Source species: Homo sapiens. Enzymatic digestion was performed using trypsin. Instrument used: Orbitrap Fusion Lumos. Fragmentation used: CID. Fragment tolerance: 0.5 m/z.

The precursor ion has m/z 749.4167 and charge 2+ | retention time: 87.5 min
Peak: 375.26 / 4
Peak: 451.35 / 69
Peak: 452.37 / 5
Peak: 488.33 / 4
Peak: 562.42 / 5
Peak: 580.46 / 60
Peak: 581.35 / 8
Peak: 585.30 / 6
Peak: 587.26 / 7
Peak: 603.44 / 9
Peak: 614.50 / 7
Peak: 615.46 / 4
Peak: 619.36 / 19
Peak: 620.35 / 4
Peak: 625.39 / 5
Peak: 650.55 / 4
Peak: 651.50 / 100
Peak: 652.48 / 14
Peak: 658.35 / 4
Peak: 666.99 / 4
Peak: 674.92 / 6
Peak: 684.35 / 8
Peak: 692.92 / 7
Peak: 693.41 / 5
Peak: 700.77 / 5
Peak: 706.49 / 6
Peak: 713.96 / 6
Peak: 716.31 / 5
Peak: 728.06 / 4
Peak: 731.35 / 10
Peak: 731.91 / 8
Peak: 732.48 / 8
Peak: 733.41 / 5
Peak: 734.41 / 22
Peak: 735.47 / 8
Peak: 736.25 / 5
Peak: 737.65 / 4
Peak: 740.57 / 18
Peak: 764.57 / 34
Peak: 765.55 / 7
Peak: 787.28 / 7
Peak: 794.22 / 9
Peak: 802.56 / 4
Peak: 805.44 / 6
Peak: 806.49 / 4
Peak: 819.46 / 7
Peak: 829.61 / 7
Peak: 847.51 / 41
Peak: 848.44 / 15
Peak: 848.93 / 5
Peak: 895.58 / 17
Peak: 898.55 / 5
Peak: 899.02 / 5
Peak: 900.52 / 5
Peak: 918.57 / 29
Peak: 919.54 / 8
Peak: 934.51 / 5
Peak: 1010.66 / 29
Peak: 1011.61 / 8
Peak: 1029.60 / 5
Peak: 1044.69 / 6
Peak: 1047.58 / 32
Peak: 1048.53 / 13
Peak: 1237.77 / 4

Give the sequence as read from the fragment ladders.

Converting the precursor at m/z 749.4167 (2+) to neutral mass gives 1496.819 Da.

y series, read from the C-terminus, starting from water plus a proton (19.018):
y1 451.35: +432.33 = K(+304.21)
y2 580.46: +129.11 = E
y3 651.50: +71.04 = A
y4 764.57: +113.07 = L/I
y5 895.58: +131.01 = M
y6 1010.66: +115.08 = D
y? 1237.77: +227.11 = a mass that would fit A + R, or L/I + N, or Q + V
Subtracting the last y ion from MH+: 260.06 = a mass that would fit E + M, or F + L/I, or L/I + M(+15.99), or P + Y

b series read N-terminus first; origin at a proton (1.007):
b? 375.26: +374.25 = a stretch of undetermined residues
b? 488.33: +113.07 = L/I
b? 603.44: +115.11 = D
b? 734.41: +130.97 = M
b? 847.51: +113.10 = L/I
b? 918.57: +71.06 = A
b? 1047.58: +129.01 = E
Gap between the last b ion and the whole peptide (MH+, less water): 432.24 = K(+304.21)

The complement of y 1237.77 lies 114.20 from b 375.26: perhaps N, or G + G

What the steps support is (260.06 Da)(114.20 Da)LDMLAEK(tmtpro); they leave the rest open. I and L are not distinguished.

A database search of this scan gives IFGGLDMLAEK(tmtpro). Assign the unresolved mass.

- IF: calculated 260.152, observed 260.06
- GG: calculated 114.043, observed 114.20
Peptide mass: 1496.823 Da (calculated).

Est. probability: 99%
Fragment annotation: {"651.50": "y3", "451.35": "y1", "580.46": "y2", "847.51": "b8", "764.57": "y4", "1047.58": "b10", "1010.66": "y6", "918.57": "b9", "734.41": "b7", "619.36": "y9^2", "740.57": "precursor-18^2", "895.58": "y5", "848.44": "b8+i", "652.48": "y3+i", "1048.53": "b10+i", "603.44": "b6", "581.35": "y2+i", "1011.61": "y6+i", "919.54": "b9+i", "735.47": "b7+i", "765.55": "y4+i", "829.61": "b8-18", "692.92": "y10^2", "706.49": "a7", "585.30": "b6-18", "900.52": "b9-18", "1029.60": "b10-18", "452.37": "y1+i", "488.33": "b5", "375.26": "b4", "1237.77": "y9"}